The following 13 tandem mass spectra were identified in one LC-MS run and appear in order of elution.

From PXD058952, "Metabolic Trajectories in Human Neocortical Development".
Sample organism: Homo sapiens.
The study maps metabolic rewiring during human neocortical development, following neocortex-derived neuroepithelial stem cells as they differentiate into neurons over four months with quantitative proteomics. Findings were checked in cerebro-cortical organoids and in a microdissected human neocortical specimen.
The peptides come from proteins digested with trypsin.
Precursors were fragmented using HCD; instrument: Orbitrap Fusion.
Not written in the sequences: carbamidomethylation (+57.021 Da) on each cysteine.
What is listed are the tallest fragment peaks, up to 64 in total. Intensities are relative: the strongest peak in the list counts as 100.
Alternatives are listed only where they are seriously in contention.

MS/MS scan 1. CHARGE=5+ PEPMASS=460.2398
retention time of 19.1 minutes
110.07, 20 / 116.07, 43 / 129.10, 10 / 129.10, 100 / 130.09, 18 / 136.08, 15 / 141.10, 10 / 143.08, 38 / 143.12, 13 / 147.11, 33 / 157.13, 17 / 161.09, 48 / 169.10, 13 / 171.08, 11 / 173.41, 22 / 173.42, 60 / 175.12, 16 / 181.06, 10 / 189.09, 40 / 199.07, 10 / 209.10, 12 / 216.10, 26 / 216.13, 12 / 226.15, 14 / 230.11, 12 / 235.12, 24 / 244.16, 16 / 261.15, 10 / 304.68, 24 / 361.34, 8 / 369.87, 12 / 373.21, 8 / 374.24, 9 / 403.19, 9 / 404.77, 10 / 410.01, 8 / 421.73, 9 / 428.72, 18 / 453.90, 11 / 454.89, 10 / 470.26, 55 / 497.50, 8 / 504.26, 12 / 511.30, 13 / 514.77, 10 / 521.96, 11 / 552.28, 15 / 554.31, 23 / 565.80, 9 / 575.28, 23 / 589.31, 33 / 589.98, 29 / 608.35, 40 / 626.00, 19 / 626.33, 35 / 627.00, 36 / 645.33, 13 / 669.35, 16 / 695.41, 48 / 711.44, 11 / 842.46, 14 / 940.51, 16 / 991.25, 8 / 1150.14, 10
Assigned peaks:
mz,ion
147.11,y1
261.15,y2
374.24,y3
511.30,y4
608.35,y5
304.68,y5^2
373.21,y6^2
842.46,y7
421.73,y7^2
470.26,y8^2
554.31,y10^2
369.87,y10^3
589.31,y16^3
189.09,b2
129.10,y1-H2O
130.09,y1-NH3
171.08,b2-H2O
161.09,a2
110.07,H immonium
Peptide: STSQQGEESKKPAPPHPHLNK
Conf.: high
Calculated monoisotopic mass: 2296.1560 Da; Precursor error: +2.9 ppm; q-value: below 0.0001

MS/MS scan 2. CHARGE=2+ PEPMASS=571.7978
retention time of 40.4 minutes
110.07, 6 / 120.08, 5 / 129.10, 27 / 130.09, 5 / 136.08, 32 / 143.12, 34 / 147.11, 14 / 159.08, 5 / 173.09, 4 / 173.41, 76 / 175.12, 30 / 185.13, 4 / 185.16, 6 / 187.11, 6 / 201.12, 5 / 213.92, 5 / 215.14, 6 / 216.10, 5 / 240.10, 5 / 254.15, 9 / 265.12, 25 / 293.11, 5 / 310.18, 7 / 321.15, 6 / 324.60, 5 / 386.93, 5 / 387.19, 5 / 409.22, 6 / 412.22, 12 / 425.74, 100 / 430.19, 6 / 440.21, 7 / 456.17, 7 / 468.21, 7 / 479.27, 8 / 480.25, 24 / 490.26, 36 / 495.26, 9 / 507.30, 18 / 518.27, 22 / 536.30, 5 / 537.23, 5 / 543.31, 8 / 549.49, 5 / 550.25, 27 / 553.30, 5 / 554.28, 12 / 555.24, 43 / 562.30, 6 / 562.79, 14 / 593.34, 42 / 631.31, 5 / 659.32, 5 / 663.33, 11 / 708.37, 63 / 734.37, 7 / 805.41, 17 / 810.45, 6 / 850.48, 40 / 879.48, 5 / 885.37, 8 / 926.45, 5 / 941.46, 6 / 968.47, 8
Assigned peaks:
mz,ion
175.12,y1
409.22,y3
480.25,y4
593.34,y5
215.14,b2
550.25,b5
663.33,b6
734.37,b7
968.47,b9
562.79,prec-H2O^2
120.08,F immonium
136.08,Y immonium
Peptide: ITDYGLASFR
Conf.: fairly high
Calculated monoisotopic mass: 1141.5768 Da; Precursor error: +3.7 ppm; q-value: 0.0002

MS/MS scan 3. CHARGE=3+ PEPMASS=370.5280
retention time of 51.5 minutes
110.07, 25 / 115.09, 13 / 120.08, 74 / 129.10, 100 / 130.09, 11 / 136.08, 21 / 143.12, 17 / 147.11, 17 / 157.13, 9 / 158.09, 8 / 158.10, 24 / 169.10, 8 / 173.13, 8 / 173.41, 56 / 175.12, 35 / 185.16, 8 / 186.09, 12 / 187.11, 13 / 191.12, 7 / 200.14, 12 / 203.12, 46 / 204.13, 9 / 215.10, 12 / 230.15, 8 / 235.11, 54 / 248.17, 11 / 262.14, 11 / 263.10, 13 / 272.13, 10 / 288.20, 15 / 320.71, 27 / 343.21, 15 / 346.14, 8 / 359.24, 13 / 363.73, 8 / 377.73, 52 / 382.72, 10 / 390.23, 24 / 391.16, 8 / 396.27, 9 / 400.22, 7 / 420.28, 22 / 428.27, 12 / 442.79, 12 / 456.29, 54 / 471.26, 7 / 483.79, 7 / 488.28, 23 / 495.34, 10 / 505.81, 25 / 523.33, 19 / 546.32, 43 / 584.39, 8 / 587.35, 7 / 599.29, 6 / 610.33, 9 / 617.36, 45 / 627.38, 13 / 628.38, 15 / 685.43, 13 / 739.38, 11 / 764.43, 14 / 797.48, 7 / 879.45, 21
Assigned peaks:
mz,ion
147.11,y1
262.14,y2
390.23,y3
546.32,y5
617.36,y6
764.43,y7
382.72,y7^2
879.45,y8
346.14,b3
129.10,y1-H2O
130.09,y1-NH3
187.11,y3-NH3^2
203.12,a2
391.16,DFAG internal
400.22,GVKD internal
120.08,F immonium
Peptide: MVDFAGVKDK
Conf.: high
Calculated monoisotopic mass: 1108.5587 Da; Precursor error: +3.1 ppm; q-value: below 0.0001

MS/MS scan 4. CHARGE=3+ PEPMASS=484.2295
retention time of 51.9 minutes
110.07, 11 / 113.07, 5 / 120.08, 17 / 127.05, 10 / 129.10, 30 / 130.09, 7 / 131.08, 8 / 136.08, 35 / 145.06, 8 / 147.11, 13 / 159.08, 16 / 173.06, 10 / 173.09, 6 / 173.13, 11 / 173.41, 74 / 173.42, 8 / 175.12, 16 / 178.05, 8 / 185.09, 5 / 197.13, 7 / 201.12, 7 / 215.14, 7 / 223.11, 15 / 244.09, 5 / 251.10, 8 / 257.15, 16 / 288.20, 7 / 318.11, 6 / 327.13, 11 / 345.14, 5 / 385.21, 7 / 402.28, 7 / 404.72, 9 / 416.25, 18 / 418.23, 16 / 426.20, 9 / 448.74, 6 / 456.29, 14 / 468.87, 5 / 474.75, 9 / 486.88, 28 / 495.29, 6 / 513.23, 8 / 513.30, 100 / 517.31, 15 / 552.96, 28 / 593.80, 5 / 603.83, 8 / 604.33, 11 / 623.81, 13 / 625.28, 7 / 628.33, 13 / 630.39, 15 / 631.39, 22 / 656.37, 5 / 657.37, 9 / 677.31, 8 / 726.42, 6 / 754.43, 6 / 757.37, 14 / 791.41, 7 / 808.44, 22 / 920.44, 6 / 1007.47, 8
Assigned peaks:
mz,ion
147.11,y1
416.25,y4
513.30,y5
257.15,y5^2
628.33,y6
757.37,y7
920.44,y8
1007.47,y9
173.06,b2
244.09,b3
345.14,b4
129.10,y1-H2O
130.09,y1-NH3
201.12,y2-NH3
495.29,y5-H2O
327.13,b4-H2O
426.20,b5-H2O
513.23,b6-H2O
145.06,a2
136.08,Y immonium
Peptide: GDATVSYEDPPTAK
Conf.: high
Calculated monoisotopic mass: 1449.6624 Da; Precursor error: +3.0 ppm; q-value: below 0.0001

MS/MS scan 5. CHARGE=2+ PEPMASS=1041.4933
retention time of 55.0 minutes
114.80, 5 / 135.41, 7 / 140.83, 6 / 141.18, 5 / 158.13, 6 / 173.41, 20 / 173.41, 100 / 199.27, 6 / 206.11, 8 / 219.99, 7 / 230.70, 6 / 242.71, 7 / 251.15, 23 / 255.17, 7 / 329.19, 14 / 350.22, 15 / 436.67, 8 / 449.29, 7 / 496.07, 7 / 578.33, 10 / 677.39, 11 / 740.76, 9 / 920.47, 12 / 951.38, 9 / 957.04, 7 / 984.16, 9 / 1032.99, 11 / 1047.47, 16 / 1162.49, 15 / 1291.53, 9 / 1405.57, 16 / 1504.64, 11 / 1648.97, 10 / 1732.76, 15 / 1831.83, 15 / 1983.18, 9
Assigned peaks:
mz,ion
329.19,y3
1047.47,y10
1162.49,y11
1291.53,y12
1405.57,y13
1504.64,y14
1732.76,y16
1831.83,y17
251.15,b2
350.22,b3
449.29,b4
578.33,b5
677.39,b6
920.47,b8
1032.99,prec-NH3^2
Peptide: LHVVEVNEDGTEDTSQPGR
Conf.: high
Calculated monoisotopic mass: 2080.9661 Da; Precursor error: +2.8 ppm; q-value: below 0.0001

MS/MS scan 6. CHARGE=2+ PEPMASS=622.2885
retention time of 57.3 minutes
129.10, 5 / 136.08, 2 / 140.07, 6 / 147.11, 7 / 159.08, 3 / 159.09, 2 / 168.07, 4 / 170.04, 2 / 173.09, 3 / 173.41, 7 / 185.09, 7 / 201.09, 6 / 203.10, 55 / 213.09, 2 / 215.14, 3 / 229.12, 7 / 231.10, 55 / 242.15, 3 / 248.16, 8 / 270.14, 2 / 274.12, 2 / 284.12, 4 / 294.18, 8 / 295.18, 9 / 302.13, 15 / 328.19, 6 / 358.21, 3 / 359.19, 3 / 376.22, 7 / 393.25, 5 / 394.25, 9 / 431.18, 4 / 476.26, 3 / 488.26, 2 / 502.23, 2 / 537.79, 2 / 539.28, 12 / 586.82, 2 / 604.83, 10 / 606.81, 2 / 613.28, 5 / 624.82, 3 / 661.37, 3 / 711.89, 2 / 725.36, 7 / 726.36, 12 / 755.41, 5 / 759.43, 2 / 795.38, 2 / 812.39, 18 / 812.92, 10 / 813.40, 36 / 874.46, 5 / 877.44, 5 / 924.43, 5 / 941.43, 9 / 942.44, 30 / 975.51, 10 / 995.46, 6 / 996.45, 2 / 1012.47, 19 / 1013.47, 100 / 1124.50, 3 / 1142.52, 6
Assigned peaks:
mz,ion
147.11,y1
248.16,y2
376.22,y3
539.28,y4
725.36,y5
812.39,y6
941.43,y7
1012.47,y8
231.10,b2
302.13,b3
431.18,b4
129.10,y1-H2O
358.21,y3-H2O
359.19,y3-NH3
213.09,b2-H2O
284.12,b3-H2O
203.10,a2
173.09,EA-CO internal
201.09,EA internal
274.12,SW internal
136.08,Y immonium
159.09,W immonium
726.36,y5+i
813.40,y6+i
942.44,y7+i
1013.47,y8+i
Peptide: TEAESWYQTK at M+1
Conf.: fairly high
Calculated monoisotopic mass: 1241.5564 Da

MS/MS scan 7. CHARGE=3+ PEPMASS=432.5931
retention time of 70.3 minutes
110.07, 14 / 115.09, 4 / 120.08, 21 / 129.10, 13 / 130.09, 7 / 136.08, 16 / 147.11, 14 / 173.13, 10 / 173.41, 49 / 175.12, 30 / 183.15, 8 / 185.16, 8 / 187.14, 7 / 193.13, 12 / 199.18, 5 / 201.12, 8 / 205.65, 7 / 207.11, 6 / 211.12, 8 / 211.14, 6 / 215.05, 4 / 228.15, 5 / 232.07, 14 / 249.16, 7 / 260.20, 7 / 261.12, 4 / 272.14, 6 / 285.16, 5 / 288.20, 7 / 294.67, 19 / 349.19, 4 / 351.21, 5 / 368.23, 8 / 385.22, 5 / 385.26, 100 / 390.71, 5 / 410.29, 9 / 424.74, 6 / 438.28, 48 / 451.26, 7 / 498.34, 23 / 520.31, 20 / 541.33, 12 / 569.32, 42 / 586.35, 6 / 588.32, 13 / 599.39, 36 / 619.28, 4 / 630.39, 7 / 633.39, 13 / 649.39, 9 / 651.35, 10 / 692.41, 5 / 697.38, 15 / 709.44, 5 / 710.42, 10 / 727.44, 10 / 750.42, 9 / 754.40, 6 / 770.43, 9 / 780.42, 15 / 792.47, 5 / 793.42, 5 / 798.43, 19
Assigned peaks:
mz,ion
175.12,y1
288.20,y2
385.26,y3
193.13,y3^2
498.34,y4
599.39,y5
727.44,y6
228.15,b2
438.28,b4
569.32,b5
285.16,b5^2
697.38,b6
349.19,b6^2
798.43,b7
368.23,y3-NH3
709.44,y6-H2O
710.42,y6-NH3
211.12,b2-NH3
780.42,b7-H2O
390.71,b7-H2O^2
410.29,a4
541.33,a5
770.43,a7
183.15,PL-CO internal
211.14,PL internal
Peptide: ARPLMQTLPLR
Conf.: high
Calculated monoisotopic mass: 1294.7544 Da; Precursor error: +2.4 ppm; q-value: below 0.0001

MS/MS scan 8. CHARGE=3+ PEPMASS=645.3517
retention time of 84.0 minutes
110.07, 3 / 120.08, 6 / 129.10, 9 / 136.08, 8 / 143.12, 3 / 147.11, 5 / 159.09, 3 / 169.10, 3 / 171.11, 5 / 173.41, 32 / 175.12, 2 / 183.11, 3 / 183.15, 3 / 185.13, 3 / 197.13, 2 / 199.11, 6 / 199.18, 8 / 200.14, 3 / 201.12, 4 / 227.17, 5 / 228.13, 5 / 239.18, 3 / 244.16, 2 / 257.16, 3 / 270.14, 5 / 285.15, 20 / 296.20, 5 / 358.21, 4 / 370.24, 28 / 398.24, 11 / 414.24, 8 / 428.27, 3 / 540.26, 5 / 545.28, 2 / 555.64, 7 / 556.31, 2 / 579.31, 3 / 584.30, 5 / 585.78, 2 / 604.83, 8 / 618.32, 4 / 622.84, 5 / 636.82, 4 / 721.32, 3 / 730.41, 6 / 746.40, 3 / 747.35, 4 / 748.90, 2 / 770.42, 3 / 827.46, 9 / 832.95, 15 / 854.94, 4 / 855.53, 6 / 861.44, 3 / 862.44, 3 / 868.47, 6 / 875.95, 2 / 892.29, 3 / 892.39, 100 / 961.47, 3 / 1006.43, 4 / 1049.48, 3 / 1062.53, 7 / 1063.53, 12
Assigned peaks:
mz,ion
147.11,y1
855.53,y8
428.27,y8^2
748.90,y14^2
832.95,y16^2
555.64,y16^3
868.47,y17^2
199.11,b2
270.14,b3
540.26,b11^2
129.10,y1-H2O
171.11,a2
110.07,H immonium
Peptide: TPAPATTTSHNPLANILSK
Conf.: fairly high
Calculated monoisotopic mass: 1933.0269 Da; Precursor error: +3.3 ppm; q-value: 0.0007

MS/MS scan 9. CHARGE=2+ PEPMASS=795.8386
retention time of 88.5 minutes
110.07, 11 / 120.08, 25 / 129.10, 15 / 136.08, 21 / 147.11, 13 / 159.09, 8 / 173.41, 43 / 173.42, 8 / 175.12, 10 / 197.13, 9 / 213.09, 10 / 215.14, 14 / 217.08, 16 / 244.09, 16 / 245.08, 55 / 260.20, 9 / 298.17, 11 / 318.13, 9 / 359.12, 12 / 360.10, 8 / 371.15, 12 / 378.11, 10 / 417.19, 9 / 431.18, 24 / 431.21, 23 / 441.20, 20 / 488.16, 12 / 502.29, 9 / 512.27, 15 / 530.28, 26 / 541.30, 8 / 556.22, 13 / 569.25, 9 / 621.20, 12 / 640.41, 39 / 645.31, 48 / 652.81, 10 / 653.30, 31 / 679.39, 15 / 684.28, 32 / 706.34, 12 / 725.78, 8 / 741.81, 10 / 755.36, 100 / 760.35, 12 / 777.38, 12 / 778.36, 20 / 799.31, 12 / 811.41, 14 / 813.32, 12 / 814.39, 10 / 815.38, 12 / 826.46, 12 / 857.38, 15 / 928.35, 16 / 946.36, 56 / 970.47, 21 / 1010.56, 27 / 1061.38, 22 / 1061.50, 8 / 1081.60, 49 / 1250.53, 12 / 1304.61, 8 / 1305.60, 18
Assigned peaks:
mz,ion
378.11,y3
621.20,y5
946.36,y8
1061.38,y9
215.14,b2
431.21,b4
530.28,b5
645.31,b6
857.38,b8
970.47,b9
245.08,y2-H2O
360.10,y3-H2O
488.16,y4-H2O
928.35,y8-H2O
197.13,b2-H2O
298.17,b3-H2O
512.27,b5-H2O
502.29,a5
318.13,TTD internal
359.12,DQD internal
417.19,TTDV internal
431.18,TDVD internal
441.20,DPDL internal
569.25,PDLDQ internal
684.28,PDLDQD internal
Peptide: LTTDVDPDLDQDED
Conf.: high
Calculated monoisotopic mass: 1589.6581 Da; Precursor error: +2.9 ppm; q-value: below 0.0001

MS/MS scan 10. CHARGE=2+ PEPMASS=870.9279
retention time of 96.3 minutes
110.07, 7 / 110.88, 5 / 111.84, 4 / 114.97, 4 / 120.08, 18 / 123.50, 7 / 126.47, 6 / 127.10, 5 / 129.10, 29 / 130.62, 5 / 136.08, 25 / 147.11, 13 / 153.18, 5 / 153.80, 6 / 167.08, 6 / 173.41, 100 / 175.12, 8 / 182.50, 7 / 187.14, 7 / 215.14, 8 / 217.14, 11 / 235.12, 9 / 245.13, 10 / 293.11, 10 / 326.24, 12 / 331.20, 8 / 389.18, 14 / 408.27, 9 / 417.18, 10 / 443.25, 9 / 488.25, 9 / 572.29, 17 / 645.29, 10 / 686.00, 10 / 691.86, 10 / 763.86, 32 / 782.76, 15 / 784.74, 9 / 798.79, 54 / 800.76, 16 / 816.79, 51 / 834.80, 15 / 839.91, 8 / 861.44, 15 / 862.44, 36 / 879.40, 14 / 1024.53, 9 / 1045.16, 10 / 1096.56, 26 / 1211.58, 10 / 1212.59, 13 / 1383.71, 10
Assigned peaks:
mz,ion
147.11,y1
862.44,y7
1096.56,y9
1211.58,y10
245.13,b2
417.18,b4
645.29,b6
879.40,b8
129.10,y1-H2O
217.14,a2
389.18,a4
488.25,LPNY internal
110.07,H immonium
136.08,Y immonium
1212.59,y10+i
Peptide: MLDGLDPHPMLPNYK
Conf.: fairly high
Calculated monoisotopic mass: 1739.8375 Da; Precursor error: +2.2 ppm; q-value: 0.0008

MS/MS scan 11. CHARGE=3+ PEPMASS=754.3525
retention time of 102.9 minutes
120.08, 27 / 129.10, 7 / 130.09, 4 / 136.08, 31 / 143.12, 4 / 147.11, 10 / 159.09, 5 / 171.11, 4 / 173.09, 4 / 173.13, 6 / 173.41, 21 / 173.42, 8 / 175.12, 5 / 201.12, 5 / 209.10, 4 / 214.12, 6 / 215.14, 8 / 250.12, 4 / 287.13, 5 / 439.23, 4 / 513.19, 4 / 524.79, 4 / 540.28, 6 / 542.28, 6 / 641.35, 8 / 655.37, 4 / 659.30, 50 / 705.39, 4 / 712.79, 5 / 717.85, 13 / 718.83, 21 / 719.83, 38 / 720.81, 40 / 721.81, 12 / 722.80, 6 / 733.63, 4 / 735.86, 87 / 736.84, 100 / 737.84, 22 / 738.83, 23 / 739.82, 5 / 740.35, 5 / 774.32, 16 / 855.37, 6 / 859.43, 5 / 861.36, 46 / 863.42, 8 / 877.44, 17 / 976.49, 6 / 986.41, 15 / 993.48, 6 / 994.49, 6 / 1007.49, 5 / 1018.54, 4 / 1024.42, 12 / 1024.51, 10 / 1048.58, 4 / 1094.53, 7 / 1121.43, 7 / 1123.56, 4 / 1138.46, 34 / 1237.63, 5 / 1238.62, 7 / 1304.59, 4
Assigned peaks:
mz,ion
147.11,y1
659.30,y6
774.32,y7
861.36,y8
1024.42,y9
1138.46,y10
215.14,b2
877.44,b9
1024.51,b10
129.10,y1-H2O
130.09,y1-NH3
1121.43,y10-NH3
859.43,b9-H2O
1007.49,b10-NH3
287.13,TGQ internal
513.19,PNDAD internal
120.08,F immonium
136.08,Y immonium
Peptide: ITGQSLGYGFVNYSDPNDADK
Conf.: fairly high
Calculated monoisotopic mass: 2260.0284 Da; Precursor error: +3.2 ppm; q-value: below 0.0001

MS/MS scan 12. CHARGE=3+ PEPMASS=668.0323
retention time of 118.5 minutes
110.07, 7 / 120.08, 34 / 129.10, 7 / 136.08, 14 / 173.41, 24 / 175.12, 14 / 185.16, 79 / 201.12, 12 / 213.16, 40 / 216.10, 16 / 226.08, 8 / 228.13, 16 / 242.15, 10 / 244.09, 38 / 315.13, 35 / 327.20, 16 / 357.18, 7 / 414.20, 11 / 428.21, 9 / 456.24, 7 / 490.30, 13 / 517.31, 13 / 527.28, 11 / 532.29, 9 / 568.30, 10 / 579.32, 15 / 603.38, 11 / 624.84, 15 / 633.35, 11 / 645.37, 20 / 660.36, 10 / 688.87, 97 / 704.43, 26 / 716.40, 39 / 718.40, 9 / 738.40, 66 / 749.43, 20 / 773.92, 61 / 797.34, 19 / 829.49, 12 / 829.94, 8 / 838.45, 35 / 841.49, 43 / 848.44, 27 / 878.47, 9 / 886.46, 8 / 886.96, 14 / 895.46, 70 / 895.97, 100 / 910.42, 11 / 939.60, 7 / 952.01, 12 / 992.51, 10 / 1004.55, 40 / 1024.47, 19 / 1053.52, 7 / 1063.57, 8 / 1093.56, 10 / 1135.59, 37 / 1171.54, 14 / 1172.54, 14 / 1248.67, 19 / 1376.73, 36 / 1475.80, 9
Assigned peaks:
mz,ion
175.12,y1
490.30,y4
603.38,y5
704.43,y6
841.49,y7
1004.55,y8
1135.59,y9
568.30,y9^2
1248.67,y10
624.84,y10^2
660.36,y11^2
1376.73,y12
688.87,y12^2
1475.80,y13
738.40,y13^2
773.92,y14^2
838.45,y15^2
895.46,y16^2
952.01,y17^2
213.16,b2
327.20,b3
456.24,b4
527.28,b5
886.46,y16-H2O^2
886.96,y16-NH3^2
185.16,a2
216.10,NE-CO internal
226.08,NE-H2O internal
228.13,LN internal
242.15,GAL internal
244.09,NE internal
315.13,NEA internal
357.18,LNE internal
414.20,NEAV internal
428.21,LNEA internal
110.07,H immonium
136.08,Y immonium
895.97,y16^2+i
Peptide: VLNEAVGALMYHTITLTR
Conf.: high
Calculated monoisotopic mass: 2001.0717 Da; Precursor error: +1.7 ppm; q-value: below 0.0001
Further peaks fit a co-eluting peptide: HFYWYLTNEGIQYLR (3+, m/z 668.33): y4 579.32, y6 749.43, b5 797.34, y7 878.47, b6 910.42, y8 992.51, y9 1093.56

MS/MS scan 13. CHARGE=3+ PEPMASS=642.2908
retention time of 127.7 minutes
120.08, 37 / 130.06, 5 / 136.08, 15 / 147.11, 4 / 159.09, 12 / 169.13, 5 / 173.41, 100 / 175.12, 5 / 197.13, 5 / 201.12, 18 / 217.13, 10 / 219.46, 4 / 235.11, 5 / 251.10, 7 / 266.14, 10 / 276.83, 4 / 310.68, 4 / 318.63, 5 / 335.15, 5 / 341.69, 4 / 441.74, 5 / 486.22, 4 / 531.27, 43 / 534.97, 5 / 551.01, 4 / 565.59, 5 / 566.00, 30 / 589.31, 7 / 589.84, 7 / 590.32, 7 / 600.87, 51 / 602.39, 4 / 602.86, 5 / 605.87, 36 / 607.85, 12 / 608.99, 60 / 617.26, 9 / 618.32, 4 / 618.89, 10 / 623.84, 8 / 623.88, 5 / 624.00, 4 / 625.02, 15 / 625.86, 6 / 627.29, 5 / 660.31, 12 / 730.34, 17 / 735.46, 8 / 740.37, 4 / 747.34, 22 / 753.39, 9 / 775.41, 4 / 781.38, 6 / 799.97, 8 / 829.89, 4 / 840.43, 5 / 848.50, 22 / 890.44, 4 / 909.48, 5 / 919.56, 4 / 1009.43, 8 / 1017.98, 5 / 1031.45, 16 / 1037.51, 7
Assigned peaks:
mz,ion
175.12,y1
335.15,y2
531.27,y4
266.14,y4^2
660.31,y5
747.34,y6
1009.43,y8
486.22,b4
617.26,b5
730.34,b6
1031.45,b8
120.08,F immonium
159.09,W immonium
Peptide: MPWAMIWDFSEPVCR
Conf.: high
Calculated monoisotopic mass: 1923.8470 Da; Precursor error: +1.8 ppm; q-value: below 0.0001
Further peaks fit a co-eluting peptide: QAAPCVLFFDELDSIAK (3+, m/z 641.99): y1 147.11, b6 627.29, b7 740.37, y8 890.44, y9 1037.51